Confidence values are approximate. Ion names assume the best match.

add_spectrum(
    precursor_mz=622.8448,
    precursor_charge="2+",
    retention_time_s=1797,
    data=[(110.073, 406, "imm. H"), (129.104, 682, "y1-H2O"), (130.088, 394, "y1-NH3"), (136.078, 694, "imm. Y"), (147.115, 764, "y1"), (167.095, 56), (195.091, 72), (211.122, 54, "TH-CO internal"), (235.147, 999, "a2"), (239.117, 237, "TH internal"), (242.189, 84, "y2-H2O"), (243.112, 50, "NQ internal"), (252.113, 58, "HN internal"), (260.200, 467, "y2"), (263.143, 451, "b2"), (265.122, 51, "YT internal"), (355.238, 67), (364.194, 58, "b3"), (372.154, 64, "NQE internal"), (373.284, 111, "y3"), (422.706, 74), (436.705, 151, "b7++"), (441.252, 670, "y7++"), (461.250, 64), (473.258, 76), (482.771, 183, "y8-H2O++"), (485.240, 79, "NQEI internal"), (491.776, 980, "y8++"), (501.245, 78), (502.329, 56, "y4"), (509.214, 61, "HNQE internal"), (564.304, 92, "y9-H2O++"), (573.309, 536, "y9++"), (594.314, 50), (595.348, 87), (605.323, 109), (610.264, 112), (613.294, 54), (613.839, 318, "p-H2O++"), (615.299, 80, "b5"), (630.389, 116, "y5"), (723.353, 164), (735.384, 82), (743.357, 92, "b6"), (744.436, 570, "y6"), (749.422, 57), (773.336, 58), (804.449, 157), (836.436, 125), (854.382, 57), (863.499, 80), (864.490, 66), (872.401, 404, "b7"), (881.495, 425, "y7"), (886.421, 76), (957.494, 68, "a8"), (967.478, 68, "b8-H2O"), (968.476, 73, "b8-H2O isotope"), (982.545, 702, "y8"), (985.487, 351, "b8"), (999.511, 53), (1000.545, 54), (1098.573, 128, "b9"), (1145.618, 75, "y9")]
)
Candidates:
1) VYTHNQEILK: confident, 99%
Mods: none
Chemical formula: C56H89N15O17
Monoisotopic mass: 1243.6561 Da
Intensity explained: 86%
Cleavages seen: 9 of 9
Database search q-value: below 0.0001
Measured neutral mass: 1243.675 Da
Residues whose order the peaks leave open: none

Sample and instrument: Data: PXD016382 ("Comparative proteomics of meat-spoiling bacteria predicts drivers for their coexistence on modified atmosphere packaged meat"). Cleaved with trypsin. The peptide ions were fragmented by HCD; the mass spectrometer was Q Exactive HF-X.